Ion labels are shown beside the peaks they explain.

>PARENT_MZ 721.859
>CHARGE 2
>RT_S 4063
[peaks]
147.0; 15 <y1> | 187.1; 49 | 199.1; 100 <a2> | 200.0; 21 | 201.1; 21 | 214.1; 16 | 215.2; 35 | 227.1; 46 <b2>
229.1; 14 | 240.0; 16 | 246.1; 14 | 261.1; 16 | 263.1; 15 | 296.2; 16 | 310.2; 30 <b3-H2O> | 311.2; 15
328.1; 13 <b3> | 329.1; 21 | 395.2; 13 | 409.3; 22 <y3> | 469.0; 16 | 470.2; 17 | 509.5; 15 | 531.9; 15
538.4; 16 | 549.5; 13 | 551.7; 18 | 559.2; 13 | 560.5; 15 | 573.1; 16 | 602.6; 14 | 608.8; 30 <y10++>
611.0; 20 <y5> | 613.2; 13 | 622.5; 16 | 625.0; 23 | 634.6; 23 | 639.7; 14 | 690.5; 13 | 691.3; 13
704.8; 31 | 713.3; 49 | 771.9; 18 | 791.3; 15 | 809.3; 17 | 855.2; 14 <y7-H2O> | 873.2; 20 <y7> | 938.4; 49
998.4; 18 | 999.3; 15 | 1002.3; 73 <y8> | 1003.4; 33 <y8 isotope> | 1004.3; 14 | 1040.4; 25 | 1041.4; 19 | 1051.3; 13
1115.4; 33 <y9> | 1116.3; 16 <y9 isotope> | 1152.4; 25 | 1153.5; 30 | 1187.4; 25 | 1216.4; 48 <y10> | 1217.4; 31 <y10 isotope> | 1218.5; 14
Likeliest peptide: LLTIEDM[+15.9949]TTFDK, 0.99
Chemical formula: C63H103N13O23S | Calculated mass: 1441.7010 Da | Explained intensity: 37% | Backbone bonds with an ion: 7 of 11 | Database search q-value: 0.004 | Taxon: Filifactor alocis

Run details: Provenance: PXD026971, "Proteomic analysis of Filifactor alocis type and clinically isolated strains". The sample material stems from Filifactor alocis. Sample conditions: material: cells; medium: fastidious anaerobe agar; time: 3 days; extract: tryptic digest (PreOmics iST). Proteins were subjected to digestion with trypsin. The spectra come from Orbitrap Fusion, and fragmentation was by HCD. Fragment masses are of low resolution, good to about 0.5 m/z.